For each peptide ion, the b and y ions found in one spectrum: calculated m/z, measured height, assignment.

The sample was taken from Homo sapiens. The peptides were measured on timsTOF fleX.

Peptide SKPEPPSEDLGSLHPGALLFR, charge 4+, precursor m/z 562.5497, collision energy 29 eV
318.671/39 <b6++>
387.237/25 <y7++>
435.271/36 <y3+>
442.230/22 <b4+>
455.767/27 <y8++>
539.282/22 <b5+>
548.355/20 <y4+>
555.825/31 <y10++>
569.275/17 <b11++>
584.335/100 <y11++>
619.393/16 <y5+>
636.335/18 <b6+>
640.877/33 <y12++>
676.414/22 <y6+>
698.391/24 <y13++>
723.367/31 <b7+>
762.912/34 <y14++>
773.467/74 <y7+>
806.428/57 <y15++>
852.410/34 <b8+>
854.954/35 <y16++>
903.481/17 <y17++>
910.526/18 <y8+>
967.437/15 <b9+>
1167.663/8 <y11+>

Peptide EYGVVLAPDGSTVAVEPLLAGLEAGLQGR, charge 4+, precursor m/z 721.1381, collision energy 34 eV
350.135/38 <b3+>
360.199/70 <y3+>
365.696/79 <y7++>
422.238/68 <y8++>
449.203/37 <b4+>
473.283/55 <y4+>
530.305/86 <y5+>
542.809/59 <y11++>
548.271/34 <b5+>
601.342/100 <y6+>
647.878/68 <y13++>
661.356/42 <b6+>
712.399/26 <y14++>
730.384/100 <y7+>
732.393/58 <b7+>
761.933/77 <y15++>
843.468/32 <y8+>
900.490/56 <y9+>
971.527/73 <y10+>
1001.494/57 <b10+>
1084.611/21 <y11+>
1088.526/20 <b11+>
1189.573/36 <b12+>
1197.695/28 <y12+>
1294.748/68 <y13+>
1359.679/43 <b14+>
1593.896/54 <y16+>

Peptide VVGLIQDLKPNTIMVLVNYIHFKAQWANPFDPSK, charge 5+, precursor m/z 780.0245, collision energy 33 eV
234.145/100 <y2+>
331.198/51 <y3+>
369.250/41 <b4+>
438.217/62 <y8++>
482.334/42 <b5+>
690.346/65 <y6+>
804.389/33 <y7+>
836.915/69 <y14++>
838.503/36 <b8+>
875.426/59 <y8+>
893.457/56 <y15++>
966.598/47 <b9+>
1032.010/53 <y17++>
1061.505/36 <y9+>
1081.545/56 <y18++>
1138.087/19 <y19++>
1177.694/28 <b11+>
1187.621/50 <y20++>

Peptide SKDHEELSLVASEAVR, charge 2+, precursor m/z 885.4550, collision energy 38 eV
345.224/43 <y3+>
468.220/47 <b4+>
597.263/100 <b5+>
632.336/61 <y6+>
726.305/65 <b6+>
731.405/60 <y7+>
839.389/26 <b7+>
931.521/51 <y9+>
1039.505/92 <b9+>
1044.605/28 <y10+>
1138.574/34 <b10+>
1173.647/50 <y11+>
1302.690/28 <y12+>
1425.686/40 <b13+>

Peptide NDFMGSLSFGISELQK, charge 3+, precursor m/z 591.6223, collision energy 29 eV
275.171/27 <y2+>
377.146/53 <b3+>
388.255/5 <y3+>
461.256/66 <y8++>
517.298/51 <y4+>
565.208/31 <b5+>
604.330/100 <y5+>
604.830/41 <y11++>
652.240/33 <b6+>
717.414/29 <y6+>
765.324/43 <b7+>
772.395/26 <y14++>
774.436/78 <y7+>
852.356/36 <b8+>
921.504/38 <y8+>
1008.536/47 <y9+>
1056.446/5 <b10+>

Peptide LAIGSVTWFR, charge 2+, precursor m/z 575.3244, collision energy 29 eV
298.213/51 <b3+>
355.234/44 <b4+>
508.267/20 <y3+>
609.314/70 <y4+>
642.382/47 <b7+>
708.383/39 <y5+>
795.415/42 <y6+>
852.436/82 <y7+>
965.520/100 <y8+>
1036.557/60 <y9+>

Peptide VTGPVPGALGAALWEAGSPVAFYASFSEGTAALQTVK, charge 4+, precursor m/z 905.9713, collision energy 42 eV
454.266/100 <b5+>
475.287/47 <y4+>
588.372/48 <y5+>
659.409/28 <y6+>
679.377/28 <b8+>
730.446/43 <y7+>
792.461/46 <b9+>
831.493/54 <y8+>
849.483/58 <b10+>
888.515/59 <y9+>
920.520/9 <b11+>
991.557/9 <b12+>
994.012/67 <y19++>
1017.557/21 <y10+>
1037.528/42 <y20++>
1104.589/71 <y11+>
1104.641/74 <b13+>
1251.658/48 <y12+>
1290.720/54 <b14+>
1338.690/62 <y13+>

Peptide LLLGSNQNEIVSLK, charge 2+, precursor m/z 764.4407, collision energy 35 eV
227.175/79 <b2+>
260.197/74 <y2+>
340.259/37 <b3+>
347.229/100 <y3+>
397.281/72 <b4+>
446.297/47 <y4+>
484.313/72 <b5+>
559.381/71 <y5+>
598.356/87 <b6+>
688.424/83 <y6+>
726.414/11 <b7+>
802.467/47 <y7+>
840.457/63 <b8+>
930.525/87 <y8+>
969.500/94 <b9+>
1044.568/66 <y9+>
1082.584/56 <b10+>
1131.600/65 <y10+>
1181.652/82 <b11+>
1188.622/83 <y11+>
1268.684/22 <b12+>
1301.706/51 <y12+>
1381.769/74 <b13+>

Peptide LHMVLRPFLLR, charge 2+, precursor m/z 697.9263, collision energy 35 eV
251.150/81 <b2+>
382.191/100 <b3+>
645.408/76 <y5+>
750.444/76 <b6+>
1013.662/19 <y8+>
1220.734/82 <b10+>

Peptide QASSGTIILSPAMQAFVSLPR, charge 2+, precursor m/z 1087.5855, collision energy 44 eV
431.188/64 <b5+>
472.288/55 <y4+>
532.236/41 <b6+>
571.356/100 <y5+>
645.320/34 <b7+>
758.404/66 <b8+>
789.462/55 <y7+>
871.488/41 <b9+>
917.520/17 <y8+>
958.520/48 <b10+>
1216.651/58 <y11+>
1303.683/33 <y12+>
1385.709/54 <b14+>
1416.767/30 <y13+>

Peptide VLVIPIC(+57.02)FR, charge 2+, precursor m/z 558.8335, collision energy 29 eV
312.228/52 <b3+>
322.187/29 <y2+>
425.312/48 <b4+>
595.302/47 <y4+>
692.355/100 <y5+>
805.439/61 <y6+>
904.507/41 <y7+>

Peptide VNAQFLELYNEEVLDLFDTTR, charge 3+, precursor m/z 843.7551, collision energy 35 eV
492.241/82 <y4+>
639.310/52 <y5+>
673.367/64 <b6+>
752.394/60 <y6+>
802.409/75 <b7+>
867.421/77 <y7+>
915.493/36 <b8+>
980.505/17 <y8+>
985.491/100 <y16++>
1079.573/37 <y9+>
1192.600/58 <b10+>
1208.616/38 <y10+>
1450.685/88 <b12+>

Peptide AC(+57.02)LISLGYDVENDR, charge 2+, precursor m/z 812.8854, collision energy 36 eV
232.075/57 <b2+>
345.159/48 <b3+>
404.189/48 <y3+>
458.243/40 <b4+>
533.231/42 <y4+>
545.275/56 <b5+>
632.300/7 <y5+>
658.359/51 <b6+>
715.381/37 <b7+>
747.327/38 <y6+>
878.444/8 <b8+>
910.390/28 <y7+>
967.412/53 <y8+>
993.471/39 <b9+>
1080.496/18 <y9+>
1092.539/23 <b10+>
1167.528/100 <y10+>
1221.582/35 <b11+>
1280.612/13 <y11+>
1393.696/28 <y12+>